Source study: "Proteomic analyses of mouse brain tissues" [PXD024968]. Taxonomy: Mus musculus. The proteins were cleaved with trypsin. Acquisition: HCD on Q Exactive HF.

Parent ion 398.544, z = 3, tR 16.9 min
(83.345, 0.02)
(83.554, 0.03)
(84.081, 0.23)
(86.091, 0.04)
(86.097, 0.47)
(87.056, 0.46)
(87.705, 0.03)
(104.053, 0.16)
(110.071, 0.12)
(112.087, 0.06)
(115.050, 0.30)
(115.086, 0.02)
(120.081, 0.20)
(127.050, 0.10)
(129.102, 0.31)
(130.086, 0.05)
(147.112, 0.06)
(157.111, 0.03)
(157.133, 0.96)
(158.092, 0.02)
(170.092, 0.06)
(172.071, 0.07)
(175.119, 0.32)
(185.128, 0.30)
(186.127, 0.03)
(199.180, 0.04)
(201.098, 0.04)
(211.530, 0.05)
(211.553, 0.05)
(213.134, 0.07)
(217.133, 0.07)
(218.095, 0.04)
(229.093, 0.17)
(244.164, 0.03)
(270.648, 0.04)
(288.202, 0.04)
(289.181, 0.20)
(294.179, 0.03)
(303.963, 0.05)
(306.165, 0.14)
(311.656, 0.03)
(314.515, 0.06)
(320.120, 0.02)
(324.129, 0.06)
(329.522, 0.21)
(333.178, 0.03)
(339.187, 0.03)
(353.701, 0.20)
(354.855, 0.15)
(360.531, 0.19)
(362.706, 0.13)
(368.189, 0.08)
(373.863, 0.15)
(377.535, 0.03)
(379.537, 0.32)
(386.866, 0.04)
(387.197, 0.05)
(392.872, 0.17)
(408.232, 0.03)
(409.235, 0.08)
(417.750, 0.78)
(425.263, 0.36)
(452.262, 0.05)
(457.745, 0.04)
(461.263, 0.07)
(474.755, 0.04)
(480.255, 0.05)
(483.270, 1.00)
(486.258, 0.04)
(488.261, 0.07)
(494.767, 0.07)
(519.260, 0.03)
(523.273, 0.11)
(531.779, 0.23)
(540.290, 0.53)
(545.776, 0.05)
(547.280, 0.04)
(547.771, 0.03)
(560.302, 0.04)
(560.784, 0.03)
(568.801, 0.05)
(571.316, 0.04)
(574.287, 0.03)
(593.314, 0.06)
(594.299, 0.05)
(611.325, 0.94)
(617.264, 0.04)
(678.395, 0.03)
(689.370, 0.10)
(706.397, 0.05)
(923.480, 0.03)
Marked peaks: 84.081 -> K-NH3 immonium, 87.056 -> a2, 104.053 -> M immonium, 112.087 -> R-NH3 immonium, 115.050 -> b2, 120.081 -> F immonium, 158.092 -> y1-NH3, 172.071 -> internal GN, 175.119 -> y1, 201.098 -> a3, 229.093 -> b3, 289.181 -> y4^2, 353.701 -> y5^2, 360.531 -> y8^3, 379.537 -> y9^3, 392.872 -> precursor-NH3^3, 409.235 -> y6-NH3^2, 417.750 -> y6^2, 461.263 -> y3-NH3, 474.755 -> y7-NH3^2, 483.270 -> y7^2, 531.779 -> y8-NH3^2, 540.290 -> y8^2, 568.801 -> y9^2, 617.264 -> b6, 689.370 -> y5-NH3, 706.397 -> y5
Peptide call: GGNMKEVFRR (confident, 98%)
Calculated mass: 1192.6135 Da | Share of listed intensity explained: 48% | Bond coverage: 7 of 9 | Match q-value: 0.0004 | Stretches of unproven order: V7-R9